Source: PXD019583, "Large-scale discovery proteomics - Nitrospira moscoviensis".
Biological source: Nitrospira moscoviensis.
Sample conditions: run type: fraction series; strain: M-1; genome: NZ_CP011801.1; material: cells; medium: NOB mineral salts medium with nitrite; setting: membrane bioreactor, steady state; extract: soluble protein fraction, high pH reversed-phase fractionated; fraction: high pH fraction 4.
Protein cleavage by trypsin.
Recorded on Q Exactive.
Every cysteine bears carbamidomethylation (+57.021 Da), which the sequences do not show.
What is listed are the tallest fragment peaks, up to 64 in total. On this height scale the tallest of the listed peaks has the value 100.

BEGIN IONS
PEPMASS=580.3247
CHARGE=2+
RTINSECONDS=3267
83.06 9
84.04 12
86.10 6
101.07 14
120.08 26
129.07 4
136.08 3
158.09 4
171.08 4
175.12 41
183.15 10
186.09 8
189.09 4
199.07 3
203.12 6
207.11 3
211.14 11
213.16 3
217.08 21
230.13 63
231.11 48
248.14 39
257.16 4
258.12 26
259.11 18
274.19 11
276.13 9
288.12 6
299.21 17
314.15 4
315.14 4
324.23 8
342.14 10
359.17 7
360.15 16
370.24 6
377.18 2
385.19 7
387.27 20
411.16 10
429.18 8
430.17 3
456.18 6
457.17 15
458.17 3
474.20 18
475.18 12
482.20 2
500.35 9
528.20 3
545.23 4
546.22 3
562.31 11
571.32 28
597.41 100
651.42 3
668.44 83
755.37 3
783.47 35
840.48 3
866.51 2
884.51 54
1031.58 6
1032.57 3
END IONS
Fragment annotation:
84.04,imm(Q-NH3)
86.10,imm(L/I)
101.07,a1
120.08,imm(F)
158.09,y1-NH3
175.12,y1
183.15,int PI-CO
189.09,int TD-CO
199.07,int TD-H2O
211.14,int PI
213.16,int LV
217.08,int TD
248.14,a2
257.16,y2-NH3
258.12,b2-H2O
259.11,b2-NH3
274.19,y2
276.13,b2
288.12,int TDA
299.21,y5²⁺
324.23,int PIL
359.17,b3-H2O
360.15,b3-NH3
370.24,y3-NH3
377.18,b3
387.27,y3
474.20,b4-H2O
475.18,b4-NH3
500.35,y4
545.23,b5-H2O
546.22,b5-NH3
571.32,p-H2O²⁺
597.41,y5
651.42,y6-NH3
668.44,y6
755.37,b7-H2O
783.47,y7
866.51,y8-H2O
884.51,y8
1031.58,y9
ID: QFTDAPILVR
Probability correct: 99%
PTMs: none
Monoisotopic mass: 1158.6397 Da
Explained intensity: 74%
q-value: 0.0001
From protein: Putative Nitrite oxidoreductase, alpha subunit (NITMOv2_4538, A0A0K2GJY5)
Position in protein: 380-389
Observed mass: 1158.635 Da